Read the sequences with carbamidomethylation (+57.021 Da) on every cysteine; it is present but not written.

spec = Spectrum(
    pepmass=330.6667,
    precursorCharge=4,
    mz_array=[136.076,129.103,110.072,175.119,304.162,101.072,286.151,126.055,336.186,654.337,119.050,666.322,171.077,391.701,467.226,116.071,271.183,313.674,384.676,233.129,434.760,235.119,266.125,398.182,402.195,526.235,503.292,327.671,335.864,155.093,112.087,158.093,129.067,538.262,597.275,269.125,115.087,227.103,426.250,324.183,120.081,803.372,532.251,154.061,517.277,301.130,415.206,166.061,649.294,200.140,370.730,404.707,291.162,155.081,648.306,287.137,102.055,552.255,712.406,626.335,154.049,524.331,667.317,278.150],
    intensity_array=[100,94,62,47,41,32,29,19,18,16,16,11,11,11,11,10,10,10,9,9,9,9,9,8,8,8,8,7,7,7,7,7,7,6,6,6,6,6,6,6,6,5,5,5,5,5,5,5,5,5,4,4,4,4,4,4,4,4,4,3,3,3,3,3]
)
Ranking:
1. GAKPYHQAYER (confidence 0.99)
Elemental formula: C59H86N18O17
Error: -3.1 ppm
Matched intensity: 58%
Backbone bonds with an ion: 8 of 10
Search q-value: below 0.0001
Protein: Formyltetrahydrofolate deformylase (NCU09911, Q7S145)
Position in protein: 204-214
Species: Neurospora crassa
Precursor neutral mass: 1318.638 Da
Interpreted peaks: a2 at 101.07; immonium E at 102.06; immonium H at 110.07; immonium R-NH3 at 112.09; b3-H2O++ at 120.08; b2 at 129.07; immonium Y at 136.08; y1-NH3 at 158.09; y1 at 175.12; internal AK at 200.14; internal HQ at 266.13; y2-H2O at 286.15; y2-NH3 at 287.14; internal YH at 301.13; y2 at 304.16; b6++ at 327.67; b7++ at 391.70; internal PYH at 398.18; y6++ at 402.20; y3 at 467.23; b5 at 517.28; y8++ at 532.25; y4 at 538.26; internal PYHQA at 597.28; y5-H2O at 648.31; y5-NH3 at 649.29; b6 at 654.34; y5 at 666.32; y6 at 803.37

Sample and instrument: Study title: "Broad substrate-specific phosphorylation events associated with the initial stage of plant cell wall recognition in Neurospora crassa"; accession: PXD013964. Sample source (organism): Neurospora crassa. Recorded for this sample: strain: FGSC 2489; genotype: wild type; medium: Vogel's salts, pre-grown on 2% sucrose; treatment: D-galacturonic acid + L-rhamnose; dose: 1 mM each; time: 2 minute. The protease here was trypsin. Analysis was carried out on Q Exactive.